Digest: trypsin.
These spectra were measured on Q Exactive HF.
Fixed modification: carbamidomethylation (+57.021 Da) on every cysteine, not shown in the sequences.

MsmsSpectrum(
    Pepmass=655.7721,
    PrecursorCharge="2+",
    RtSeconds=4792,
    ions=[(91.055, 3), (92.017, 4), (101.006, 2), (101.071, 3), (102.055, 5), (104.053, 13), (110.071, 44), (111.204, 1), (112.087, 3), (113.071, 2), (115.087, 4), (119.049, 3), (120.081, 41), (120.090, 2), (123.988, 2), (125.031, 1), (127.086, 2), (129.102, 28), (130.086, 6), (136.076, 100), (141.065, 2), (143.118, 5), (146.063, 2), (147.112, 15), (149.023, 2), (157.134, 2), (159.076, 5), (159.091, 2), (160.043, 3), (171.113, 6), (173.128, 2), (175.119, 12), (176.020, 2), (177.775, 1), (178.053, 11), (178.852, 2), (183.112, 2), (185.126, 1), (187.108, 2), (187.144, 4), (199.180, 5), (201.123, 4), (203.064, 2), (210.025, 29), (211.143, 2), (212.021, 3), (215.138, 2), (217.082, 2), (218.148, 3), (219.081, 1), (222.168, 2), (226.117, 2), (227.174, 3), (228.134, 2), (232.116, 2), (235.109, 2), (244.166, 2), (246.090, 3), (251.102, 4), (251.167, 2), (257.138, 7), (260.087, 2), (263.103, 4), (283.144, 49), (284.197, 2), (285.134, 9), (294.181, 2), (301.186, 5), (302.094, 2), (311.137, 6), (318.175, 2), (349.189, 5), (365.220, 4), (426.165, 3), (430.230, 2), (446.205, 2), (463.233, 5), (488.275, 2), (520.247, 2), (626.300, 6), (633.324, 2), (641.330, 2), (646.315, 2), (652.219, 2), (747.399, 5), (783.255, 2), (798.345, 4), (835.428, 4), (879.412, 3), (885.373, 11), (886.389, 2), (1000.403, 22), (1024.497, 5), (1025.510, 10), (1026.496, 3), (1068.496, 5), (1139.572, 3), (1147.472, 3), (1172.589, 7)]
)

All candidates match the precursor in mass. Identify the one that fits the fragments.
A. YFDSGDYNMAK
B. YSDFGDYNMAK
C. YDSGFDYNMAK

Answer: A

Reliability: very high
Marked peaks: y1 = 147.112, y2 = 218.148, y3 = 349.189, y4 = 463.233, y5 = 626.300, y7 = 798.345, y8 = 885.373, y9 = 1000.403, y10 = 1147.472, b2 = 311.137, b3 = 426.165, y1-18 = 129.102, y1-17 = 130.086, y2-17 = 201.123, y4-17 = 446.205, a2 = 283.144, internal DS = 203.064, internal FD-28 = 235.109, internal NM = 246.090, internal DSG = 260.087, internal FD = 263.103, imm M = 104.053, imm F = 120.081, imm Y = 136.076